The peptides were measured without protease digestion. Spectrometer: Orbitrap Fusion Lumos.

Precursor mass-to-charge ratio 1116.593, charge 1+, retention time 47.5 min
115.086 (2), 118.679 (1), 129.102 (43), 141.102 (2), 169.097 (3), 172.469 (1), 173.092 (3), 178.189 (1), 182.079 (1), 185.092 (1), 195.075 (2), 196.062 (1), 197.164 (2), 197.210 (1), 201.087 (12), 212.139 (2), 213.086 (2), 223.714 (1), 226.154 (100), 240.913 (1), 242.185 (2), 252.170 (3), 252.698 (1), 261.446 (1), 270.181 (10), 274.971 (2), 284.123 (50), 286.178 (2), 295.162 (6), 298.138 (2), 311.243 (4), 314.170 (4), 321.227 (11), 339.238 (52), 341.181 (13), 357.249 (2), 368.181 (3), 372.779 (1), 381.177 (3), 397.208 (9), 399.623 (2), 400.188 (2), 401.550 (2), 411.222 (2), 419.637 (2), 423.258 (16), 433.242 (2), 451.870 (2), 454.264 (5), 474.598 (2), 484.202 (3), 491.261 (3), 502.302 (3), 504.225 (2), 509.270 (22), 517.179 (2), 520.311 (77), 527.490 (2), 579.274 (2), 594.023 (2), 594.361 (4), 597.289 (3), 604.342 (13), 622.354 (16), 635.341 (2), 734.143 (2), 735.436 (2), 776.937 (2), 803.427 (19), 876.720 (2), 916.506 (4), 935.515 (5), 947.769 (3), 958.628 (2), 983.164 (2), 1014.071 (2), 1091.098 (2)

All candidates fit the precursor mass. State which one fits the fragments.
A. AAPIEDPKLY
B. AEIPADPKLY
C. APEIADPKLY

B, which is AEIPADPKLY.

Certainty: 0.99
Matched peaks: y1 (182.08), y2 (295.16), y3 (423.26), y4 (520.31), y5 (635.34), y7 (803.43), y8 (916.51), b2 (201.09), b3 (314.17), b4 (411.22), b6 (597.29), b9 (935.52), y4-H2O (502.30), b6-H2O (579.27), a2 (173.09), a3 (286.18), internal PAD (284.12), internal PKL (339.24), internal DPK (341.18), internal PADP (381.18), internal IPAD (397.21), internal DPKL (454.26), internal PADPK (509.27), internal PADPKL (622.35)